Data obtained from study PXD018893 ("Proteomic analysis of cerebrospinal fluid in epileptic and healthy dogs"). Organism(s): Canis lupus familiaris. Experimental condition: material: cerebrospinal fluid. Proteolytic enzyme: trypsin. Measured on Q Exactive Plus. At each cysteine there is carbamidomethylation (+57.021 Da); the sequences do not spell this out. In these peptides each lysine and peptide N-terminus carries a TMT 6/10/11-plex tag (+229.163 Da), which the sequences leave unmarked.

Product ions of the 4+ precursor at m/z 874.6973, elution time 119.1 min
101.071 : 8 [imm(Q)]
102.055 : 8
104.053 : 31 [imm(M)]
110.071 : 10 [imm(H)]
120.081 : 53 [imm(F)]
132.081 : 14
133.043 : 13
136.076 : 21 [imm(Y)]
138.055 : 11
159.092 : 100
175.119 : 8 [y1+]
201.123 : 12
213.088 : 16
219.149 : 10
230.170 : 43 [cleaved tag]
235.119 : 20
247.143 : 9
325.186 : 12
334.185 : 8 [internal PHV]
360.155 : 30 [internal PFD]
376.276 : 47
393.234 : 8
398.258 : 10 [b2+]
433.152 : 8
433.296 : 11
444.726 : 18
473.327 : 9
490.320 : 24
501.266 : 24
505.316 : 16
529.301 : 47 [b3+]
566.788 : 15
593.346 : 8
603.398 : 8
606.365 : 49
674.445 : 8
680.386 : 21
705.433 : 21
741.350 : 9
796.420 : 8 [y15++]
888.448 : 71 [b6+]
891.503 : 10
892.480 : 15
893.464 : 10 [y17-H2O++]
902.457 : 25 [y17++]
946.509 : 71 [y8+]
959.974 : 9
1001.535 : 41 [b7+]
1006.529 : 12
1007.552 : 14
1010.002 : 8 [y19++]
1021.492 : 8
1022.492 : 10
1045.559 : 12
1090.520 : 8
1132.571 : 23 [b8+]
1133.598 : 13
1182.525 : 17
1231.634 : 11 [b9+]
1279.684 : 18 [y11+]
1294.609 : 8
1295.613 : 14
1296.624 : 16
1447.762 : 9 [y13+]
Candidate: PAMPFDLMVFVTNPDGSPAPHVPVGIQNYR
Posterior probability: 0.90
Formula: C157[13C]4H244N39[15N]O43S2
Precursor error: -2.3 ppm
Explained intensity: 45%
Bonds covered: 13 of 29
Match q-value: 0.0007
Order taken from the database: P1-A2, P4-D6, F10-V11, T12-N13, P14-D15, G16-S17, P18-A19, P20-V22, P23-Y29